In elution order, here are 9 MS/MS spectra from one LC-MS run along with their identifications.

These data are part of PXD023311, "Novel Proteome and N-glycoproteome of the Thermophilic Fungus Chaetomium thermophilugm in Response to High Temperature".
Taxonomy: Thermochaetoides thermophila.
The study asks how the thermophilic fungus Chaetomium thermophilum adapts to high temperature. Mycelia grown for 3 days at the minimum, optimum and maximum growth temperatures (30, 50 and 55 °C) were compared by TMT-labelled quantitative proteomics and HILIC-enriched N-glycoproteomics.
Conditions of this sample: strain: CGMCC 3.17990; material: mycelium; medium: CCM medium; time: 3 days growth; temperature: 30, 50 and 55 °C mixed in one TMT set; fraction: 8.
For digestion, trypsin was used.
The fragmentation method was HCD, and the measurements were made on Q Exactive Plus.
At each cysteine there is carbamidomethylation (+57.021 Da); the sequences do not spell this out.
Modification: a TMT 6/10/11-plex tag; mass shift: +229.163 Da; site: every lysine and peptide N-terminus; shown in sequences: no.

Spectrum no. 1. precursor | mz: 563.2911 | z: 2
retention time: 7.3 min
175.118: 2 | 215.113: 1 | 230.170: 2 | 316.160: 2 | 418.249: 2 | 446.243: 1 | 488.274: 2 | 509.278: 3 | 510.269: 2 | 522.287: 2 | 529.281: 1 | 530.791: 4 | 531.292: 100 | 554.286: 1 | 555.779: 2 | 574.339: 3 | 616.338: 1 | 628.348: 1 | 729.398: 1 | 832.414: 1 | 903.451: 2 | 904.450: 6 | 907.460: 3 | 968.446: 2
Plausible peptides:
1) SEM[Oxidation]VTTGR, probability 90%
Calculated monoisotopic mass: 1124.5699 Da; Taxon: Chaetomium thermophilum; Order not shown by the fragments: S1-E2, M3-G7
Marked peaks:
175.118: 2 y1 | 215.113: 1 y2-NH3 | 230.170: 2 whole tag | 316.160: 2 y3-NH3 | 418.249: 2 a2 | 446.243: 1 b2 | 488.274: 2 ? | 509.278: 3 ? | 510.269: 2 ? | 522.287: 2 ? | 529.281: 1 b3-CH4SO | 530.791: 4 ? | 531.292: 100 p-CH4SO++ | 554.286: 1 p-H2O++ | 555.779: 2 ? | 574.339: 3 ? | 616.338: 1 y6-CH4SO | 628.348: 1 b4-CH4SO | 729.398: 1 b5-CH4SO | 832.414: 1 ? | 903.451: 2 ? | 904.450: 6 ? | 907.460: 3 ? | 968.446: 2 ?

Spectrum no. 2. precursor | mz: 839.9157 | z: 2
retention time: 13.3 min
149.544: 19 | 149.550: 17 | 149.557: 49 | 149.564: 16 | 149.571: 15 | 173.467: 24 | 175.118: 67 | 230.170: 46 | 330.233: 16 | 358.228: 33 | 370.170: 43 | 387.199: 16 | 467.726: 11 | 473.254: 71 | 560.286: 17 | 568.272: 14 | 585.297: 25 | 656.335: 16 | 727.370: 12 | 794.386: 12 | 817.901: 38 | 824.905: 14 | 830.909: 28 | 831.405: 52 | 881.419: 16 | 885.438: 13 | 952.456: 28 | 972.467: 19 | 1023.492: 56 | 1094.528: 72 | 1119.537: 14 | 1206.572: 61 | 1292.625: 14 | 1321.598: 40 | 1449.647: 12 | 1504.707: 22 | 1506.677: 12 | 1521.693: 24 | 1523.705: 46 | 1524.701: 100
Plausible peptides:
1) QDSFSSAAAPTPDR, probability 99%
Calculated monoisotopic mass: 1677.8161 Da; Taxon: Chaetomium thermophilum; Order not shown by the fragments: P10-T11, P12-D13
Marked peaks:
149.544: 19 ? | 149.550: 17 ? | 149.557: 49 ? | 149.564: 16 ? | 149.571: 15 ? | 173.467: 24 ? | 175.118: 67 y1 | 230.170: 46 whole tag | 330.233: 16 a1 | 358.228: 33 b1 | 370.170: 43 y3-NH3 | 387.199: 16 y3 | 467.726: 11 ? | 473.254: 71 b2 | 560.286: 17 b3 | 568.272: 14 y5-NH3 | 585.297: 25 y5 | 656.335: 16 y6 | 727.370: 12 y7 | 794.386: 12 b5 | 817.901: 38 ? | 824.905: 14 ? | 830.909: 28 p-H2O++ | 831.405: 52 p-NH3++ | 881.419: 16 b6 | 885.438: 13 y9 | 952.456: 28 b7 | 972.467: 19 y10 | 1023.492: 56 b8 | 1094.528: 72 b9 | 1119.537: 14 y11 | 1206.572: 61 y12 | 1292.625: 14 b11 | 1321.598: 40 y13 | 1449.647: 12 ? | 1504.707: 22 b13 | 1506.677: 12 ? | 1521.693: 24 ? | 1523.705: 46 ? | 1524.701: 100 ?

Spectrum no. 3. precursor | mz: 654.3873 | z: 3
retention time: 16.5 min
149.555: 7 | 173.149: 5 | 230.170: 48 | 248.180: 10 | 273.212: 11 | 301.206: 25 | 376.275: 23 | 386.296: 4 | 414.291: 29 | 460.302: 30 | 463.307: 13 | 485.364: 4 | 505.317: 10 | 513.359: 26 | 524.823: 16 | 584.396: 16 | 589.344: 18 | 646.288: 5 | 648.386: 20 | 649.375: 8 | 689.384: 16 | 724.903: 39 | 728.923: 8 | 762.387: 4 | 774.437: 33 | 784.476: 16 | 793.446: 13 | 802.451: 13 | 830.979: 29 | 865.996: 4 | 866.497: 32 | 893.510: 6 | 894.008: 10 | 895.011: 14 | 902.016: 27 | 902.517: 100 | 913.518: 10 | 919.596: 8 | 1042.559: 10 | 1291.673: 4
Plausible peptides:
1) ALVAAEEEGKEK, probability 99%
Calculated monoisotopic mass: 1960.1449 Da; Taxon: Chaetomium thermophilum; Order not shown by the fragments: A5-E6, G9-K10
Marked peaks:
149.555: 7 ? | 173.149: 5 ? | 230.170: 48 whole tag | 248.180: 10 ? | 273.212: 11 a1 | 301.206: 25 b1 | 376.275: 23 y1 | 386.296: 4 a2 | 414.291: 29 b2 | 460.302: 30 y4++ | 463.307: 13 ? | 485.364: 4 a3 | 505.317: 10 y2 | 513.359: 26 b3 | 524.823: 16 y5++ | 584.396: 16 b4 | 589.344: 18 y6++ | 646.288: 5 ? | 648.386: 20 p-H2O+++ | 649.375: 8 ? | 689.384: 16 y8++ | 724.903: 39 y9++ | 728.923: 8 b10++ | 762.387: 4 ? | 774.437: 33 y10++ | 784.476: 16 b6 | 793.446: 13 b11++ | 802.451: 13 ? | 830.979: 29 y11++ | 865.996: 4 ? | 866.497: 32 ? | 893.510: 6 ? | 894.008: 10 ? | 895.011: 14 ? | 902.016: 27 ? | 902.517: 100 ? | 913.518: 10 b7 | 919.596: 8 y4 | 1042.559: 10 b8 | 1291.673: 4 ?

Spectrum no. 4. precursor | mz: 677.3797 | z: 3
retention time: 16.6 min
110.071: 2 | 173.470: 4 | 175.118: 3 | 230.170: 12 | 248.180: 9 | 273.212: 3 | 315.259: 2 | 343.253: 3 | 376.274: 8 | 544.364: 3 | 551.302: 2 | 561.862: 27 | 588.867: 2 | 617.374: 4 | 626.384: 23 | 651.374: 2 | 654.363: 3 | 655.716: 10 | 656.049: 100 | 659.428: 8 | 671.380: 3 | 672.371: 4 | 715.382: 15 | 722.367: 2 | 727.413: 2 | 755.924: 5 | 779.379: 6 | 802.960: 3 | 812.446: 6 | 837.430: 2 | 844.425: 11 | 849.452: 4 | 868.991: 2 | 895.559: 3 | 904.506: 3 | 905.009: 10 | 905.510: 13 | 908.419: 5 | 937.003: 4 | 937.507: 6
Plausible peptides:
1) LSM[Oxidation]SDEPLPRPVSK, probability 90%
Calculated monoisotopic mass: 2029.1284 Da; Taxon: Chaetomium thermophilum; Order not shown by the fragments: S2-M3, S4-D5, P7-R10, P11-S13
Marked peaks:
110.071: 2 ? | 173.470: 4 ? | 175.118: 3 ? | 230.170: 12 whole tag | 248.180: 9 ? | 273.212: 3 ? | 315.259: 2 a1 | 343.253: 3 b1 | 376.274: 8 y1 | 544.364: 3 y3-H2O | 551.302: 2 ? | 561.862: 27 y8++ | 588.867: 2 ? | 617.374: 4 y9-H2O++ | 626.384: 23 y9++ | 651.374: 2 ? | 654.363: 3 ? | 655.716: 10 ? | 656.049: 100 p-CH4SO+++ | 659.428: 8 y4 | 671.380: 3 p-H2O+++ | 672.371: 4 ? | 715.382: 15 b5-CH4SO | 722.367: 2 ? | 727.413: 2 y11++ | 755.924: 5 ? | 779.379: 6 b5 | 802.960: 3 ? | 812.446: 6 ? | 837.430: 2 ? | 844.425: 11 b6-CH4SO | 849.452: 4 ? | 868.991: 2 ? | 895.559: 3 y6-NH3 | 904.506: 3 ? | 905.009: 10 ? | 905.510: 13 ? | 908.419: 5 b6 | 937.003: 4 ? | 937.507: 6 ?

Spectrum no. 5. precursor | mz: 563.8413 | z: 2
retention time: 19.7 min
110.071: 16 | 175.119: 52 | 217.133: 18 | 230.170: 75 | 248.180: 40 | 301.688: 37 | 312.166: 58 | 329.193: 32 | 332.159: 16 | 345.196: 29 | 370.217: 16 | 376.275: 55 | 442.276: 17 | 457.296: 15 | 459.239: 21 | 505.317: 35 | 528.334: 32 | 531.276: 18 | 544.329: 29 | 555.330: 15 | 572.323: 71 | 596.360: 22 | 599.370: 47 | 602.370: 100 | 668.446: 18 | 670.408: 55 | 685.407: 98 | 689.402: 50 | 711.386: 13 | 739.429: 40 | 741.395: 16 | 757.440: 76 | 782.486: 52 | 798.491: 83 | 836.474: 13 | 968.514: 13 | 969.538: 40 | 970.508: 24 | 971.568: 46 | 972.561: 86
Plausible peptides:
1) DNLILPGR, probability 99%
Calculated monoisotopic mass: 1125.6709 Da; Taxon: Chaetomium thermophilum; Order not shown by the fragments: P6-G7
Marked peaks:
110.071: 16 ? | 175.119: 52 y1 | 217.133: 18 ? | 230.170: 75 whole tag | 248.180: 40 ? | 301.688: 37 ? | 312.166: 58 y3-NH3 | 329.193: 32 y3 | 332.159: 16 ? | 345.196: 29 b1 | 370.217: 16 ? | 376.275: 55 ? | 442.276: 17 y4 | 457.296: 15 ? | 459.239: 21 b2 | 505.317: 35 ? | 528.334: 32 ? | 531.276: 18 ? | 544.329: 29 a3 | 555.330: 15 p-NH3++ | 572.323: 71 b3 | 596.360: 22 ? | 599.370: 47 ? | 602.370: 100 ? | 668.446: 18 y6 | 670.408: 55 ? | 685.407: 98 b4 | 689.402: 50 ? | 711.386: 13 ? | 739.429: 40 ? | 741.395: 16 ? | 757.440: 76 ? | 782.486: 52 y7 | 798.491: 83 b5 | 836.474: 13 ? | 968.514: 13 ? | 969.538: 40 ? | 970.508: 24 ? | 971.568: 46 ? | 972.561: 86 ?

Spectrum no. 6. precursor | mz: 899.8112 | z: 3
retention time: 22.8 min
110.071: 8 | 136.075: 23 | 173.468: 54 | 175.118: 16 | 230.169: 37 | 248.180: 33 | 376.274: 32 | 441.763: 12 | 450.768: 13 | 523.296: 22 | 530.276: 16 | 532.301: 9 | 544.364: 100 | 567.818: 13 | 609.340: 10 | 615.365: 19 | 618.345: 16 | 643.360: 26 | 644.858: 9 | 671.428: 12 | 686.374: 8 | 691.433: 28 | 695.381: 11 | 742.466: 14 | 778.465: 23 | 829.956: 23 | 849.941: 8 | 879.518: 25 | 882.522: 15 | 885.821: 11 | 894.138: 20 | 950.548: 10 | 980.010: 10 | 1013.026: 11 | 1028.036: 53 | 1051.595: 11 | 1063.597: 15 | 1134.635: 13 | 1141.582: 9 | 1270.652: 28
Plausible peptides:
1) GENIPPSDEEKEQILWQAR, probability 90%
Calculated monoisotopic mass: 2696.4175 Da; Taxon: Chaetomium thermophilum; Order not shown by the fragments: G1-N3, P5-D8, E9-I14, L15-A18
Marked peaks:
110.071: 8 ? | 136.075: 23 ? | 173.468: 54 ? | 175.118: 16 y1 | 230.169: 37 whole tag | 248.180: 33 ? | 376.274: 32 ? | 441.763: 12 ? | 450.768: 13 ? | 523.296: 22 ? | 530.276: 16 b3 | 532.301: 9 ? | 544.364: 100 ? | 567.818: 13 ? | 609.340: 10 ? | 615.365: 19 a4 | 618.345: 16 ? | 643.360: 26 b4 | 644.858: 9 ? | 671.428: 12 ? | 686.374: 8 ? | 691.433: 28 ? | 695.381: 11 ? | 742.466: 14 ? | 778.465: 23 ? | 829.956: 23 y11++ | 849.941: 8 ? | 879.518: 25 ? | 882.522: 15 ? | 885.821: 11 ? | 894.138: 20 p-NH3+++ | 950.548: 10 ? | 980.010: 10 ? | 1013.026: 11 b14++ | 1028.036: 53 y15++ | 1051.595: 11 ? | 1063.597: 15 ? | 1134.635: 13 ? | 1141.582: 9 ? | 1270.652: 28 ?

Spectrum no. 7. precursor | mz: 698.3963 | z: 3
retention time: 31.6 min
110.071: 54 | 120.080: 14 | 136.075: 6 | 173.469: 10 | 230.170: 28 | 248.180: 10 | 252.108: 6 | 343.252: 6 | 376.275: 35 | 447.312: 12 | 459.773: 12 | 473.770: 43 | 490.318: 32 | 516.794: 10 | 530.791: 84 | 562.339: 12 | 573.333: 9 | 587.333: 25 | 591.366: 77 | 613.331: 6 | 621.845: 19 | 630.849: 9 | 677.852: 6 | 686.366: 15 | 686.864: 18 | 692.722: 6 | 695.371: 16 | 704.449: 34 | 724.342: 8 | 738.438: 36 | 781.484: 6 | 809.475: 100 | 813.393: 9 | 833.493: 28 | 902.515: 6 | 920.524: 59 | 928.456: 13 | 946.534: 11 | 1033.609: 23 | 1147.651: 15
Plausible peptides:
1) LFTFAHNLSEITNK, probability 99%
Calculated monoisotopic mass: 2092.1723 Da; Taxon: Chaetomium thermophilum; Order not shown by the fragments: I11-N13
Marked peaks:
110.071: 54 imm H | 120.080: 14 imm F | 136.075: 6 ? | 173.469: 10 ? | 230.170: 28 whole tag | 248.180: 10 ? | 252.108: 6 int HN | 343.252: 6 b1 | 376.275: 35 y1 | 447.312: 12 ? | 459.773: 12 ? | 473.770: 43 b6++ | 490.318: 32 b2 | 516.794: 10 ? | 530.791: 84 b7++ | 562.339: 12 ? | 573.333: 9 ? | 587.333: 25 b8++ | 591.366: 77 b3 | 613.331: 6 ? | 621.845: 19 b9-H2O++ | 630.849: 9 b9++ | 677.852: 6 ? | 686.366: 15 b10-H2O++ | 686.864: 18 b10-NH3++ | 692.722: 6 p-NH3+++ | 695.371: 16 b10++ | 704.449: 34 y4 | 724.342: 8 ? | 738.438: 36 b4 | 781.484: 6 a5 | 809.475: 100 b5 | 813.393: 9 ? | 833.493: 28 y5 | 902.515: 6 y6-H2O | 920.524: 59 y6 | 928.456: 13 ? | 946.534: 11 b6 | 1033.609: 23 y7 | 1147.651: 15 y8

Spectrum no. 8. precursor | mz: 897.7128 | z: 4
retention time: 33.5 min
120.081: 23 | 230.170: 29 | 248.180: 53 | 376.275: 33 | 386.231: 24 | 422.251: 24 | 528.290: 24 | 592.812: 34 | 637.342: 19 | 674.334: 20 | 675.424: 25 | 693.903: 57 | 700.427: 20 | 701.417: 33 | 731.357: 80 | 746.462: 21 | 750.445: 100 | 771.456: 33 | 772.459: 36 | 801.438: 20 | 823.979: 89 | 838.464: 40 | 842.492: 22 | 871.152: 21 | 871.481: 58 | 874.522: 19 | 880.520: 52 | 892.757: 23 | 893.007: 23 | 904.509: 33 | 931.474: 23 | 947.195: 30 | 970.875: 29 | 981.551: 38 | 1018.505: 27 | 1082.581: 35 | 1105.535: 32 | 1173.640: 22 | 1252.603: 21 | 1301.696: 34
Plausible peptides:
1) ANGIKDESILFLSDSDTAFSSSIGWANAGR, probability 90%
Calculated monoisotopic mass: 3586.8309 Da; Taxon: Chaetomium thermophilum; Order not shown by the fragments: A1-I9, S13-D14, S15-D16, T17-A18, S22-I23, W25-R30
Marked peaks:
120.081: 23 imm F | 230.170: 29 whole tag | 248.180: 53 ? | 376.275: 33 ? | 386.231: 24 ? | 422.251: 24 ? | 528.290: 24 ? | 592.812: 34 ? | 637.342: 19 ? | 674.334: 20 y6 | 675.424: 25 ? | 693.903: 57 b9++ | 700.427: 20 ? | 701.417: 33 ? | 731.357: 80 y7 | 746.462: 21 ? | 750.445: 100 b10++ | 771.456: 33 ? | 772.459: 36 ? | 801.438: 20 ? | 823.979: 89 b11++ | 838.464: 40 ? | 842.492: 22 ? | 871.152: 21 ? | 871.481: 58 ? | 874.522: 19 ? | 880.520: 52 b12++ | 892.757: 23 ? | 893.007: 23 ? | 904.509: 33 ? | 931.474: 23 y9 | 947.195: 30 ? | 970.875: 29 ? | 981.551: 38 b14++ | 1018.505: 27 y10 | 1082.581: 35 b16++ | 1105.535: 32 y11 | 1173.640: 22 ? | 1252.603: 21 y12 | 1301.696: 34 ?

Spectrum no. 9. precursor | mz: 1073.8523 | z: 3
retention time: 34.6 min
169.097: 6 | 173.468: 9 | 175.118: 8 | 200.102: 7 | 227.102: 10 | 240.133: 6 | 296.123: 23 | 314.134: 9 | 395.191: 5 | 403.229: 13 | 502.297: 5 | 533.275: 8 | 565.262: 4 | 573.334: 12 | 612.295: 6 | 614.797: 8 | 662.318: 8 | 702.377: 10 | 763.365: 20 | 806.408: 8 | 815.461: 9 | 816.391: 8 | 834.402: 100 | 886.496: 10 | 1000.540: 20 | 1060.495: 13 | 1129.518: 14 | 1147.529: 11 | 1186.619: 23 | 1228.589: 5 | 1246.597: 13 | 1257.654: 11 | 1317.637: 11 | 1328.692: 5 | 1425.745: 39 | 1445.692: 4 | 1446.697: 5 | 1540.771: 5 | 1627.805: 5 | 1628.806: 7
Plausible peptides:
1) TSDETAPESVAQFSDPAAWNALEAVVER, probability 99%
Calculated monoisotopic mass: 3218.5571 Da; Taxon: Chaetomium thermophilum; Order not shown by the fragments: T1-D3, P7-E8, V26-E27
Marked peaks:
169.097: 6 int AP | 173.468: 9 ? | 175.118: 8 y1 | 200.102: 7 int AQ | 227.102: 10 int PE | 240.133: 6 int PAA | 296.123: 23 int PES-H2O | 314.134: 9 int PES | 395.191: 5 ? | 403.229: 13 y3 | 502.297: 5 y4 | 533.275: 8 b3 | 565.262: 4 ? | 573.334: 12 y5 | 612.295: 6 int PESVAQ | 614.797: 8 ? | 662.318: 8 b4 | 702.377: 10 y6 | 763.365: 20 b5 | 806.408: 8 a6 | 815.461: 9 y7 | 816.391: 8 b6-H2O | 834.402: 100 b6 | 886.496: 10 y8 | 1000.540: 20 y9 | 1060.495: 13 b8 | 1129.518: 14 b9-H2O | 1147.529: 11 b9 | 1186.619: 23 y10 | 1228.589: 5 b10-H2O | 1246.597: 13 b10 | 1257.654: 11 y11 | 1317.637: 11 b11 | 1328.692: 5 y12 | 1425.745: 39 y13 | 1445.692: 4 b12 | 1446.697: 5 b12 isotope | 1540.771: 5 y14 | 1627.805: 5 y15 | 1628.806: 7 y15 isotope